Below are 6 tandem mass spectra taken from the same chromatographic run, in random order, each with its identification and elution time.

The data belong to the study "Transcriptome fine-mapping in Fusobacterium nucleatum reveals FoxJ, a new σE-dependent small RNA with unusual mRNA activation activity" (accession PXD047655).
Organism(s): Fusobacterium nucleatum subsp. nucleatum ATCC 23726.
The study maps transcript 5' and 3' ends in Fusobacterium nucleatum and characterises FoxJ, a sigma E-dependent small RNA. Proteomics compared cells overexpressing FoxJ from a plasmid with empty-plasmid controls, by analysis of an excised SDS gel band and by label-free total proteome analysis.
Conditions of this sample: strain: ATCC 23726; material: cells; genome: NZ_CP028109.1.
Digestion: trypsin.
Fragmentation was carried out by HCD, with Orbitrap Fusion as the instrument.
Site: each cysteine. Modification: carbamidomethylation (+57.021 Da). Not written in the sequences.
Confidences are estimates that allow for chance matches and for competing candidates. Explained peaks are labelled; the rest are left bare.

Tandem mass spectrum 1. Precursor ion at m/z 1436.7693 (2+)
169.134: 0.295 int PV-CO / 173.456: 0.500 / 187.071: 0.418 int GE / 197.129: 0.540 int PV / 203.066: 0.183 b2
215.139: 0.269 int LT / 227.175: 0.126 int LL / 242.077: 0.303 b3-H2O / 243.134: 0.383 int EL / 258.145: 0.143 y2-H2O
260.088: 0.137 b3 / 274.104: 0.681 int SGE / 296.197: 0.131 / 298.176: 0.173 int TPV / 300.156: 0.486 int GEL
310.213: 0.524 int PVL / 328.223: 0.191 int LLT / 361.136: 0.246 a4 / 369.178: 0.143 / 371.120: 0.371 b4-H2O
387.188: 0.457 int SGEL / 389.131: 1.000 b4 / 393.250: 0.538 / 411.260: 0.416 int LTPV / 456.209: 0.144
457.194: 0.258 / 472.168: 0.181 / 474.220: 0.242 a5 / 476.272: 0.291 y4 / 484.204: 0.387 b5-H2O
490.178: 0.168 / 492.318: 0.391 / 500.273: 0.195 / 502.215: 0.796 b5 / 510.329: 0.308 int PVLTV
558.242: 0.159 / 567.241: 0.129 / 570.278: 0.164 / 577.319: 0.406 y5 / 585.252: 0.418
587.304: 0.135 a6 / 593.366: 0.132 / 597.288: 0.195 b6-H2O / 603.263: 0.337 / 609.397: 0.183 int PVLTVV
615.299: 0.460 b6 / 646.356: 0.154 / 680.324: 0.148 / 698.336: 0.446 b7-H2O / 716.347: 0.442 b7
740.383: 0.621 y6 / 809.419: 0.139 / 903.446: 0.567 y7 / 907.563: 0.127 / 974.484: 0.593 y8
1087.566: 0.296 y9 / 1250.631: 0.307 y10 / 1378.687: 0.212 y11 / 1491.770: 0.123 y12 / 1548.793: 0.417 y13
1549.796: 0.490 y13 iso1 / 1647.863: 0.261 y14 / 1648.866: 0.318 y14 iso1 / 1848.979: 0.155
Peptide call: DSGELLTPVLTVVGLQYLAYYTSLEK (confidence 0.99)
Retention time: 133.8 min

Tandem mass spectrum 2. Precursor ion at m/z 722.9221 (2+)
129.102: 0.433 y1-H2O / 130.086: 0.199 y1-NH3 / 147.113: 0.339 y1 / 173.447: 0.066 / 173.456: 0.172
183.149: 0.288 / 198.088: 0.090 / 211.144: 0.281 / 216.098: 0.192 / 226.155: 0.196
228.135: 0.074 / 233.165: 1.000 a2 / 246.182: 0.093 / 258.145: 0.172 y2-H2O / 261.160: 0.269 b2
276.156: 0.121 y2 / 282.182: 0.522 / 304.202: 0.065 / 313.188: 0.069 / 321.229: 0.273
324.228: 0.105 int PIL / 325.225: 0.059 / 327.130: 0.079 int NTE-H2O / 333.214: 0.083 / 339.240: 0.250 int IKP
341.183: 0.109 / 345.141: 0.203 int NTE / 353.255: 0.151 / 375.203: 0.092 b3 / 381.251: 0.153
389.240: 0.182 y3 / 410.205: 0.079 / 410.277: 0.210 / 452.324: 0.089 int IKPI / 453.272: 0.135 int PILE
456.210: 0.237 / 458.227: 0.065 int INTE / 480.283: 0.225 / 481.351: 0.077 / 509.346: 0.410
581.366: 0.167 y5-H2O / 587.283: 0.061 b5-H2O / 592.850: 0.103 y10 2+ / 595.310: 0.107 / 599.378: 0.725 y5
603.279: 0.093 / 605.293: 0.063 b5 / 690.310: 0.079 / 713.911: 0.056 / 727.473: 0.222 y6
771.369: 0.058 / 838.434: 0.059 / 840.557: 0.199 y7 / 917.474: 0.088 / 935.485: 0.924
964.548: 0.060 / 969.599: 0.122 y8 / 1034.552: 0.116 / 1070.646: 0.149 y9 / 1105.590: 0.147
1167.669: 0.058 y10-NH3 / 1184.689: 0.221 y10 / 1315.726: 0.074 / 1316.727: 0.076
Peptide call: FINTEIKPILEK (confidence 0.99)
Retention time: 77.1 min

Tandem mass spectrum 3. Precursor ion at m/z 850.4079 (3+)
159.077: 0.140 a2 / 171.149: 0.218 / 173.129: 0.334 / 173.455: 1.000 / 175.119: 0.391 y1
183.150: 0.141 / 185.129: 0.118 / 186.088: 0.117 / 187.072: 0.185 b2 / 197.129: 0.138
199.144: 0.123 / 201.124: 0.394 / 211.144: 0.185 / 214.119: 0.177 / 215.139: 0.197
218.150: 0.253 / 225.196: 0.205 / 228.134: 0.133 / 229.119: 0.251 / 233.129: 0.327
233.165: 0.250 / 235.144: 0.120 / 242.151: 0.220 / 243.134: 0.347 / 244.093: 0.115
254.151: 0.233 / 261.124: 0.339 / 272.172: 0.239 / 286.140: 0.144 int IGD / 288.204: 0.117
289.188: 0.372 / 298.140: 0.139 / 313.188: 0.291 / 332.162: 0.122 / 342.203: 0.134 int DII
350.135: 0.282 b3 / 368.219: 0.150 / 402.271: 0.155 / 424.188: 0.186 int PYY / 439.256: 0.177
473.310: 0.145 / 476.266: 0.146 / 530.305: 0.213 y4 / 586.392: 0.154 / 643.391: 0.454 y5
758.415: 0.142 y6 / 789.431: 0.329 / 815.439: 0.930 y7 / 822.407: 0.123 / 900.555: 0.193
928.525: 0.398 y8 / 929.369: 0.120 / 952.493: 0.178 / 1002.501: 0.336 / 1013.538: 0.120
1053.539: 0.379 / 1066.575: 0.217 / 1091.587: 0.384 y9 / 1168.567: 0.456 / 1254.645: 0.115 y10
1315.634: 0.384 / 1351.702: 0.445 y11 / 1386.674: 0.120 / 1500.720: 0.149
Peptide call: GEYVSFANCGLPYYIGDIIQNR (confidence 0.99)
Retention time: 127.9 min

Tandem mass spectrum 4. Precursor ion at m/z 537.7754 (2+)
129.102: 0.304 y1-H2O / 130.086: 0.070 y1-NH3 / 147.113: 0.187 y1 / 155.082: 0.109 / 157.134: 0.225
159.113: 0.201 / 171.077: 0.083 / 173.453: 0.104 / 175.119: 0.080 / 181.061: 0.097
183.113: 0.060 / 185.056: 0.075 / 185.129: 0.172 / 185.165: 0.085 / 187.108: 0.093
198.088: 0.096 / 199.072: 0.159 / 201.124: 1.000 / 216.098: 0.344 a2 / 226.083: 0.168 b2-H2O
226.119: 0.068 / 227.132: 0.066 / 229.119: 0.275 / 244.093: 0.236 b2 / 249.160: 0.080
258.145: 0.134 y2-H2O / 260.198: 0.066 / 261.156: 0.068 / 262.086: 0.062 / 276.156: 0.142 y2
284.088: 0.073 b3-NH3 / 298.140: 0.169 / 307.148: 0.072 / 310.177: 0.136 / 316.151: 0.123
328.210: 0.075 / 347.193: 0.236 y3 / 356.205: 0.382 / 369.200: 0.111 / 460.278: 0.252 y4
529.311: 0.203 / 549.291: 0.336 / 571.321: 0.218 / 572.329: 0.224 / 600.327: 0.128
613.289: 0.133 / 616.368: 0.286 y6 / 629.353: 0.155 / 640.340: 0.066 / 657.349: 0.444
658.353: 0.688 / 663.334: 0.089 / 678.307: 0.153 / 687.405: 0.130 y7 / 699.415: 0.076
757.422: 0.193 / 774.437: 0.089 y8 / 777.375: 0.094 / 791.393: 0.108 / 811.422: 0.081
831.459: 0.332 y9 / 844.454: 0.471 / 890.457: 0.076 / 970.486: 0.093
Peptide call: NEGSAGVLAEK (confidence 0.99)
Probably co-isolated: DLSVEERPK (2+, m/z 536.79): 229.119 is b2, 316.151 is b3, 529.311 is y4, 658.353 is y5, 757.422 is y6, 844.454 is y7
Retention time: 40.1 min

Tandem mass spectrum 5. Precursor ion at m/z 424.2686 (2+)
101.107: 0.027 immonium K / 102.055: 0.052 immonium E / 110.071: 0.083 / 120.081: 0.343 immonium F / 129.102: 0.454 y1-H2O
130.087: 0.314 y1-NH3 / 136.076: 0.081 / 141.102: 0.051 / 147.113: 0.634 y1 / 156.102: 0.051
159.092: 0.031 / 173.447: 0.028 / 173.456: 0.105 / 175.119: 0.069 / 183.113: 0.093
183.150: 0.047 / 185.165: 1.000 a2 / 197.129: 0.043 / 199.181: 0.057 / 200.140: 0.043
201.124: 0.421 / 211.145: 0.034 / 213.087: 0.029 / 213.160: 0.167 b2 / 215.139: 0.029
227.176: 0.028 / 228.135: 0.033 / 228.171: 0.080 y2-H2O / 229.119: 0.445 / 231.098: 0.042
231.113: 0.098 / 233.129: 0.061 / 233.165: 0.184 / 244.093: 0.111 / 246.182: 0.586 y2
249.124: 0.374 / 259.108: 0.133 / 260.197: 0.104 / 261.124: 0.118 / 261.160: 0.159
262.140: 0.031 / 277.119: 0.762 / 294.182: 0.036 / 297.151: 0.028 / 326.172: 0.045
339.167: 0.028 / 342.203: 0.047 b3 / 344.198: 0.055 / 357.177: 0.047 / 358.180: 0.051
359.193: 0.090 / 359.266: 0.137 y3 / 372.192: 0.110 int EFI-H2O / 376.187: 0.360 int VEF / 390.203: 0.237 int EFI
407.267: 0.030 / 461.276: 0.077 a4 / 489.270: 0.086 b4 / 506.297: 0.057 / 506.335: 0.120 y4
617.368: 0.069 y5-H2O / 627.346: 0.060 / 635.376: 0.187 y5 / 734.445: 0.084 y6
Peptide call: LVEFIVK (confidence 0.99)
Retention time: 79.2 min

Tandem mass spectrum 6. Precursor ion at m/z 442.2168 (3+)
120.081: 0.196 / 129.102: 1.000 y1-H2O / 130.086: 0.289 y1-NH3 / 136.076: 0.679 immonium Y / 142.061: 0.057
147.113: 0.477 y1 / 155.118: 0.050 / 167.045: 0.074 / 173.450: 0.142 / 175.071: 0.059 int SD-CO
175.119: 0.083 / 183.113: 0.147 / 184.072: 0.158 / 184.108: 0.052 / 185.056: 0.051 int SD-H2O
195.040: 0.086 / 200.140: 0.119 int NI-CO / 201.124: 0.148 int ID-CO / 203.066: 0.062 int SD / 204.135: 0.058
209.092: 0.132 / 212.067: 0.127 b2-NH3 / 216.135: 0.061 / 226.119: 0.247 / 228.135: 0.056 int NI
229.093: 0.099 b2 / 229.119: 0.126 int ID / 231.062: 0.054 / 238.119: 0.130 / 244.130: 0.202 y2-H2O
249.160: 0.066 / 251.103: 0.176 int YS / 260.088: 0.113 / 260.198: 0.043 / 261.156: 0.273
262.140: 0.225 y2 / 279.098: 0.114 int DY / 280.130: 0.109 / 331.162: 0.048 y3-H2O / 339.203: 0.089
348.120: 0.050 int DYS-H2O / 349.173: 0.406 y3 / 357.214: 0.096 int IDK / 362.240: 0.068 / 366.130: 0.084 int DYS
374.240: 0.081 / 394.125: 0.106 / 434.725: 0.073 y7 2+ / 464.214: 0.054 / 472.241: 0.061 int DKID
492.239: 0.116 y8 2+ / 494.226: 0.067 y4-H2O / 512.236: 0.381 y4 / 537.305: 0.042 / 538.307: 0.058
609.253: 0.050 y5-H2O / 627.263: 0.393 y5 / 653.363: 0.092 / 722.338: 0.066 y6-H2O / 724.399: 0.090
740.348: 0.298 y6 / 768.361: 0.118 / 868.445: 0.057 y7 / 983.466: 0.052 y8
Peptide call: NNIDKIDYSDK (confidence 0.99)
Retention time: 44.7 min